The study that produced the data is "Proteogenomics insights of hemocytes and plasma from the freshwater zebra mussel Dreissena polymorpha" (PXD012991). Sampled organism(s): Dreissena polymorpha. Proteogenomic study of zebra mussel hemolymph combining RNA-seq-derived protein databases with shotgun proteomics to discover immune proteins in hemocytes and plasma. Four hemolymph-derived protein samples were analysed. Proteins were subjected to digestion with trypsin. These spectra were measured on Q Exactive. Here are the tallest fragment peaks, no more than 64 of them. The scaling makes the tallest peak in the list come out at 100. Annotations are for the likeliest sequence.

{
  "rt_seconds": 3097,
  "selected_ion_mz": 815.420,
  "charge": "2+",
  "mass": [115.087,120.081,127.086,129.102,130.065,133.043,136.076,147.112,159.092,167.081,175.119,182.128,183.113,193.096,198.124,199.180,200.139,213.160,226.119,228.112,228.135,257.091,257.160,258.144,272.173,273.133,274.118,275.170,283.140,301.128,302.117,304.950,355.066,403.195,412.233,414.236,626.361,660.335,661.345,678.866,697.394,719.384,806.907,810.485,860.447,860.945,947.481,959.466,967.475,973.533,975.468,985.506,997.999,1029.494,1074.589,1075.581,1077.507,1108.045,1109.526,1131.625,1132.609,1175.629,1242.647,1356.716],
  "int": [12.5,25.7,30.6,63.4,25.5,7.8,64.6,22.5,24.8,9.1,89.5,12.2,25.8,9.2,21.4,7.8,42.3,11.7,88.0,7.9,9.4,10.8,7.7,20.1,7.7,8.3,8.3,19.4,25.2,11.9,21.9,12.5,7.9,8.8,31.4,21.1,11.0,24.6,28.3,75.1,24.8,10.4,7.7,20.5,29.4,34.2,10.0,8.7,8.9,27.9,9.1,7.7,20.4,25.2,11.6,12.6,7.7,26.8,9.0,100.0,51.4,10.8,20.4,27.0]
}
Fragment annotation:
| m/z | ion |
|---|---|
| 129.102 | y1-H2O+ |
| 136.076 | imm(Y) |
| 147.112 | y1+ |
| 159.092 | imm(W) |
| 257.160 | y2-H2O+ |
| 258.144 | y2-NH3+ |
| 274.118 | b2+ |
| 275.170 | y2+ |
| 283.140 | internal-PQG |
| 412.233 | y3+ |
| 626.361 | y5+ |
| 660.335 | internal-PQGTYL |
| 678.866 | y12++ |
| 697.394 | y6+ |
| 806.907 | precursor-NH3++ |
| 810.485 | y7+ |
| 973.533 | y8+ |
| 1074.589 | y9+ |
| 1131.625 | y10+ |
| 1242.647 | y11-NH3+ |
| 1356.716 | y12+ |
ID: WSPQGTYLATLHQK 99%
Mods: none; Molecular formula: C75H112N20O21; Monoisotopic mass: 1628.8311 Da; Protein match: Eukaryotic translation initiation factor 3 subunit B (DPMN_035275, A0A9D4M701); Position in protein: 229-242; Measured neutral mass: 1628.825 Da; Order not shown by the fragments: W1-S2, P3-Q4, T10-L11